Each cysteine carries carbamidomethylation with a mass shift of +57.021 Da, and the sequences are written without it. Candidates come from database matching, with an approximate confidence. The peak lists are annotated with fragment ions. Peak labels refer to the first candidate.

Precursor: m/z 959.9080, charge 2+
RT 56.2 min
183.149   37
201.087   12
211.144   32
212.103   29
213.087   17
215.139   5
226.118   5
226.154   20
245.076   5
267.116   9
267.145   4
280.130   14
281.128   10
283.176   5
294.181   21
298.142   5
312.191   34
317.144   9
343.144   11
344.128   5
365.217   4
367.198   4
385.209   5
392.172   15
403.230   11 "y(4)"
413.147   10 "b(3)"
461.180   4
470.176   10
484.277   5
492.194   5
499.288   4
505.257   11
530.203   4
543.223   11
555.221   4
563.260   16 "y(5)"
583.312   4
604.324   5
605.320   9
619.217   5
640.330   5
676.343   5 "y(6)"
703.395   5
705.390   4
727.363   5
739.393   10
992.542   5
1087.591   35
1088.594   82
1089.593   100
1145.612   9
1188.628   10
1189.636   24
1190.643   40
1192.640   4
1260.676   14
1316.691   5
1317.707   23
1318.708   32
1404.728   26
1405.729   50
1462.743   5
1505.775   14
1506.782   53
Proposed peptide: (-17.03)-QWDENQDACLLCGAQK - 90%
Modifications: cyclisation to pyroglutamate on the N-terminus
Share of listed intensity explained: 4%
Cleavages seen: 4 of 15
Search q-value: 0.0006
Neutral mass: 1917.801 Da
Residues whose order the peaks leave open: Q1-D3, E4-L10, G13-K16

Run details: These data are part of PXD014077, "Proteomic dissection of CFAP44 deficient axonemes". The sample comes from Leishmania mexicana MHOM/GT/2001/U1103. The study asks how loss of the axonemal protein CFAP44 changes the protein composition of the Leishmania mexicana flagellar axoneme. Flagellar skeletons were purified from CFAP44 knockout promastigotes and the parental Cas9 T7 line and compared by label-free quantitative proteomics. Experimental condition: strain: MHOM/GT/2001/U1103 Cas9 T7; material: flagellar skeletons (axonemes) of promastigotes; genotype: parental (Cas9 T7); extract: detergent- and salt-insoluble flagellar skeleton fraction. Protein cleavage by trypsin. Peptides were fragmented with HCD and the spectra were recorded on Q Exactive.